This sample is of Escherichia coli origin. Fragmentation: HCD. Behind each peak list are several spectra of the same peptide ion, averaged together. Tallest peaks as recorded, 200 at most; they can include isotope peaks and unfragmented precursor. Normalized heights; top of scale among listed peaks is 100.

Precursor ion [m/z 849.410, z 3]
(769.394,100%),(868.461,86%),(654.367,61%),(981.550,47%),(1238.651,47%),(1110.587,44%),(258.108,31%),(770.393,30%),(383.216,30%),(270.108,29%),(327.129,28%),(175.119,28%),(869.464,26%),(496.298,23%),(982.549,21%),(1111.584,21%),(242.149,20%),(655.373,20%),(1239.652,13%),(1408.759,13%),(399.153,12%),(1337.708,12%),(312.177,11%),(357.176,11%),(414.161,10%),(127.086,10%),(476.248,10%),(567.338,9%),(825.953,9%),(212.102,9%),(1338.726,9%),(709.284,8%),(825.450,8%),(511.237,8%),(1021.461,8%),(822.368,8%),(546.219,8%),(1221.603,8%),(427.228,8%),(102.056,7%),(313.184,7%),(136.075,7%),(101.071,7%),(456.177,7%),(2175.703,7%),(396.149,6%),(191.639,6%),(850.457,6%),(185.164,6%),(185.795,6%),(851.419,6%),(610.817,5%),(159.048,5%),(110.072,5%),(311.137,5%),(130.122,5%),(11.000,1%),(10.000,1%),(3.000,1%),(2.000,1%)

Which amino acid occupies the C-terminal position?
Arginine [R].

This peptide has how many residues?
Length: 23 residues.

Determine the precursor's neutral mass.
The value is 2545.208 Da, the product of (m/z − 1.00728) and 3.

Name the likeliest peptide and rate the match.
* SGPGDE(+43.99)FYLQAVQELVDSALAHR (confidence 99%)

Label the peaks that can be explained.
101.071,immonium Q
102.056,immonium E
110.072,immonium H
136.075,immonium Y
175.119,y1
212.102,internal GPG
242.149,internal LQ
258.108,internal QE
270.108,internal PGD
311.137,internal FY
312.177,y2
313.184,internal LQA
327.129,internal GPGD
357.176,internal VQE
383.216,y3
396.149,b5-H2O
414.161,b5
427.228,internal QAVQ
476.248,internal YLQA
496.298,y4
567.338,y5
610.817,y11-H2O(2+)
654.367,y6
655.373,y6+i
769.394,y7
770.393,y7+i
825.450,y15(2+)
825.953,y15(2+)+i
868.461,y8
869.464,y8+i
981.550,y9
982.549,y9+i
1110.587,y10
1111.584,y10+i
1238.651,y11
1239.652,y11+i
1337.708,y12
1338.726,y12+i
1408.759,y13

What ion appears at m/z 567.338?
You are looking at y5 at m/z 567.338, which corresponds to the last 5 residues (ALAHR), charge 1+.

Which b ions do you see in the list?
b5.